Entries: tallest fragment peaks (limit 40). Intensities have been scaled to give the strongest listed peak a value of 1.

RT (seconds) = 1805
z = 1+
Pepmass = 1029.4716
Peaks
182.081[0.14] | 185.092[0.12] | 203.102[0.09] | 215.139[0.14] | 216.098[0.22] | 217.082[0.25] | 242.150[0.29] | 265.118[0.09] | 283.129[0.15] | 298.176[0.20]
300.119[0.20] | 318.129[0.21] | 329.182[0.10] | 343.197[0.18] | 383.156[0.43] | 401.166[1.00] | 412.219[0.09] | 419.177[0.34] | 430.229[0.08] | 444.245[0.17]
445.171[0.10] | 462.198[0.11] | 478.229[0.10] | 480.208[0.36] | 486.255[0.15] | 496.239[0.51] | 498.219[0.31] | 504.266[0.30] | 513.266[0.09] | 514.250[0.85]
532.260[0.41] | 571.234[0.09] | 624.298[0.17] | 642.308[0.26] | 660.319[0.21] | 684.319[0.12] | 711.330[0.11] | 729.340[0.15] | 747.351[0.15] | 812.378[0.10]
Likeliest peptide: SETTLQSTY
Certainty: secure
Calculated mass: 1028.4662 Da | Error: -1.8 ppm | Backbone bonds with an ion: 7 of 8 | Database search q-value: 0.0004 | Protein match: A-kinase anchor protein 8-like (AKAP8L, Q9ULX6) | Location: 10-18 | Species: Homo sapiens | Measured neutral mass: 1028.464 Da | Order not shown by the fragments: S1-E2
Identified fragments:
- y1, 182.081
- y2, 283.129
- y4, 498.219
- b2, 217.082
- b3, 318.129
- b4, 419.177
- b5, 532.260
- b6, 660.319
- b7, 747.351
- y2-H2O, 265.118
- y4-H2O, 480.208
- b4-H2O, 401.166
- b5-H2O, 514.250
- b6-H2O, 642.308
- b7-H2O, 729.340
- a5, 504.266
- int. TT-H2O, 185.092
- int. TT, 203.102
- int. TL, 215.139
- int. QS, 216.098
- int. LQ, 242.150
- int. LQS, 329.182
- int. TLQ, 343.197
- int. TLQS, 430.229
- int. TTLQ, 444.245

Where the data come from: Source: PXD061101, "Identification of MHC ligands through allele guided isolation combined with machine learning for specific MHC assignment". Source organism: Homo sapiens. Sample conditions: strain: LP-1; material: cell line MHC class I immunopeptides; extract: 20% acetonitrile C18 elution. The workflow contained no protease digestion step. Instrument used: Q Exactive. Fragmentation used: HCD.